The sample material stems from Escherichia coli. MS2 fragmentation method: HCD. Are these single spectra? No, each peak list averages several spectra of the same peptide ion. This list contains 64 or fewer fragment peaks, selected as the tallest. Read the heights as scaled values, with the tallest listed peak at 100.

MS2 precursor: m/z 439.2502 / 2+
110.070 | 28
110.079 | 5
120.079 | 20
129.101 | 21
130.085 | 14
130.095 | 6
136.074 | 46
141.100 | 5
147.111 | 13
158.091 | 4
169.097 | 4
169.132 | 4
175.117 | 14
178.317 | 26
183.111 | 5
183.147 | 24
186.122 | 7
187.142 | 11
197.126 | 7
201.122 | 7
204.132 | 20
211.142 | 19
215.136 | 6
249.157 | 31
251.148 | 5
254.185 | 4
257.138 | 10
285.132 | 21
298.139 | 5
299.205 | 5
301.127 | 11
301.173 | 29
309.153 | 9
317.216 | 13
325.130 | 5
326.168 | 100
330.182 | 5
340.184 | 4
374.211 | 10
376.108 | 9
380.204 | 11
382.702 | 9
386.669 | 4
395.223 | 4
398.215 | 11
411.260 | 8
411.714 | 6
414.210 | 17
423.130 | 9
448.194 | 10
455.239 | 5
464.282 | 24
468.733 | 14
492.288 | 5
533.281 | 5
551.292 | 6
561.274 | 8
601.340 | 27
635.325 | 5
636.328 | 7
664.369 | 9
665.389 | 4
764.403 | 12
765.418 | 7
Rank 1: LYHFIGK [99%]
Modified residues: none
Organism: Escherichia coli
Stretches of unproven order: none
Marked peaks:
110.070 | 28 imm H
110.079 | 5 ?
120.079 | 20 imm F
129.101 | 21 y1-H2O
130.085 | 14 y1-NH3
130.095 | 6 ?
136.074 | 46 imm Y
141.100 | 5 ?
147.111 | 13 y1
158.091 | 4 ?
169.097 | 4 ?
169.132 | 4 ?
175.117 | 14 ?
178.317 | 26 ?
183.111 | 5 ?
183.147 | 24 ?
186.122 | 7 y2-H2O
187.142 | 11 ?
197.126 | 7 ?
201.122 | 7 ?
204.132 | 20 y2
211.142 | 19 ?
215.136 | 6 ?
249.157 | 31 a2
251.148 | 5 ?
254.185 | 4 ?
257.138 | 10 ?
285.132 | 21 ?
298.139 | 5 ?
299.205 | 5 y3-H2O
301.127 | 11 ?
301.173 | 29 y5++
309.153 | 9 ?
317.216 | 13 y3
325.130 | 5 ?
326.168 | 100 ?
330.182 | 5 ?
340.184 | 4 ?
374.211 | 10 ?
376.108 | 9 ?
380.204 | 11 ?
382.702 | 9 y6++
386.669 | 4 ?
395.223 | 4 ?
398.215 | 11 int HFI
411.260 | 8 ?
411.714 | 6 ?
414.210 | 17 b3
423.130 | 9 ?
448.194 | 10 int YHF
455.239 | 5 int HFIG
464.282 | 24 y4
468.733 | 14 ?
492.288 | 5 ?
533.281 | 5 a4
551.292 | 6 ?
561.274 | 8 b4
601.340 | 27 y5
635.325 | 5 ?
636.328 | 7 ?
664.369 | 9 ?
665.389 | 4 ?
764.403 | 12 y6
765.418 | 7 y6 iso1